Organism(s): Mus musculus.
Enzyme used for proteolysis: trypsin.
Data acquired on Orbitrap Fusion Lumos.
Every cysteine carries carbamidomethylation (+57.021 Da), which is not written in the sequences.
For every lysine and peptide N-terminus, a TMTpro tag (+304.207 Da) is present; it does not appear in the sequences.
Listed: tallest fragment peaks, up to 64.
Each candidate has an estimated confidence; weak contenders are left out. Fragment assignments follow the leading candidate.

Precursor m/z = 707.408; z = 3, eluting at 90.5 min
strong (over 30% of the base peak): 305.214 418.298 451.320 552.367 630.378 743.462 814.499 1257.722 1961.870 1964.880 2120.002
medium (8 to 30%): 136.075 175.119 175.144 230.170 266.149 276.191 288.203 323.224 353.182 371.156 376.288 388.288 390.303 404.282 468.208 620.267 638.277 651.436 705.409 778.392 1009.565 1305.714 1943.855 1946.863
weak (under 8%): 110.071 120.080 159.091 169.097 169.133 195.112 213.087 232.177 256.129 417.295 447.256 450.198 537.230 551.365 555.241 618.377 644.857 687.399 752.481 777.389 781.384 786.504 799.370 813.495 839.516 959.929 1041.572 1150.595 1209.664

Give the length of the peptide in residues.
It has 15 residues.

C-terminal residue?
K, lysine.

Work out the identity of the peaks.
451.320 = y1; 552.367 = y2; 651.436 = y3; 752.481 = y4; 839.516 = y5; 1041.572 = y7; 1209.664 = y9; 418.298 = b1; 630.378 = b3; 743.462 = b4; 814.499 = b5; 644.857 = y10-H2O++; 390.303 = a1; 786.504 = a5; 256.129 = internal-PAS; 266.149 = internal-APP; 353.182 = internal-PPAS; 371.156 = internal-PASD; 468.208 = internal-PPASD; 555.241 = internal-PPASDS; 305.214 = whole tag

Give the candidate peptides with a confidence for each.
- IPDLAPPASDSTVTK [0.99]